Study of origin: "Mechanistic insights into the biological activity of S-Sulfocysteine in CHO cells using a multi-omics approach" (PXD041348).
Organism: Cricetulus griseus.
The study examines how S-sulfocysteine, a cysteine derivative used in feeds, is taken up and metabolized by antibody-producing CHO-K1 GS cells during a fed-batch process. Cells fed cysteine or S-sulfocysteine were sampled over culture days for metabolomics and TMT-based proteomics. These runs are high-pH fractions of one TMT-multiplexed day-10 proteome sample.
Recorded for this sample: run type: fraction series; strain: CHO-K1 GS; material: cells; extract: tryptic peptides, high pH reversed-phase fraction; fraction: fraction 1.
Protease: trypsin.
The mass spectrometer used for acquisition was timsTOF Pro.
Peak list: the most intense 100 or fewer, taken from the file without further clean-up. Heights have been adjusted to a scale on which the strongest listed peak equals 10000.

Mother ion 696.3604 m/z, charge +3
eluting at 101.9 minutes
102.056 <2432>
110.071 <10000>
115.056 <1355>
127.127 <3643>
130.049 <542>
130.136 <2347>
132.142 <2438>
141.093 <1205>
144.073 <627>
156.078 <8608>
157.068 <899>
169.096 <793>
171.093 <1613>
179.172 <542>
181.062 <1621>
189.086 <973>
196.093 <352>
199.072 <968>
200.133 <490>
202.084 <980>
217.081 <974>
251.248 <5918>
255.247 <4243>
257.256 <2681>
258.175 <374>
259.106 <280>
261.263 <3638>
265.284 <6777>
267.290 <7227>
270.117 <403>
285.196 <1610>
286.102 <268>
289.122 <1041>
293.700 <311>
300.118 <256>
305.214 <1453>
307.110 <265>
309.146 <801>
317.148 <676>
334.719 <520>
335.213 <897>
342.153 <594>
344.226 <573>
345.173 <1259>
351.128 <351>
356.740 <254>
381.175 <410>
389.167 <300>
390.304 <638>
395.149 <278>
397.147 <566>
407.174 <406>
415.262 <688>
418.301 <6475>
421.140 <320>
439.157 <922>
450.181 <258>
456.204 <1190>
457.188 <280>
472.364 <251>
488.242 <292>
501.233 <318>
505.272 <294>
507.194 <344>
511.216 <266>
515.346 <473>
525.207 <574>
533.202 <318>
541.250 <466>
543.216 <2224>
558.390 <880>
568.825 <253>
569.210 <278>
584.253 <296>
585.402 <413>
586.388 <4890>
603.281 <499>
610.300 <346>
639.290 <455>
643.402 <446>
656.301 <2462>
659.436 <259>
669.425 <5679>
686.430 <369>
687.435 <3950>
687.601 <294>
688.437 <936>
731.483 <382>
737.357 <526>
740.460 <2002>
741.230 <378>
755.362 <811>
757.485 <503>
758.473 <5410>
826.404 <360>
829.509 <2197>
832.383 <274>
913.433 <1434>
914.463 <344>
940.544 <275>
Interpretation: (+304.21)-LPATAAESESAVISNGEH
Confidence: 99%
Modifications: a TMTpro tag on the N-terminus
Error: +4.3 ppm
Intensity explained: 56%
Cleavages seen: 12 of 17
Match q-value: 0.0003
Protein match: Hydroxymethylglutaryl-CoA synthase, cytoplasmic (HMGCS1, P13704)
Organism: Cricetulus griseus
Residues the ladder does not order: E7-E9, S14-E17
Matched peaks:
ion	m/z
E immonium	102.056
H immonium	110.071
tag reporter	127.127
tag reporter	130.136
tag reporter	132.142
y1	156.078
PA internal	169.096
ES-CO internal	189.086
ES-H2O internal	199.072
SN internal	202.084
ES internal	217.081
whole tag	305.214
a1	390.304
b1	418.301
y4-NH3	439.157
y15+++	501.233
b2	515.346
y5-H2O	525.207
y5	543.216
a3	558.390
b3	586.388
y6	656.301
a4	659.436
b4-H2O	669.425
b4	687.435
b4 M+1	688.437
y7-H2O	737.357
b5-H2O	740.460
y7	755.362
b5	758.473
y8	826.404
b6	829.509
y9	913.433
b7-H2O	940.544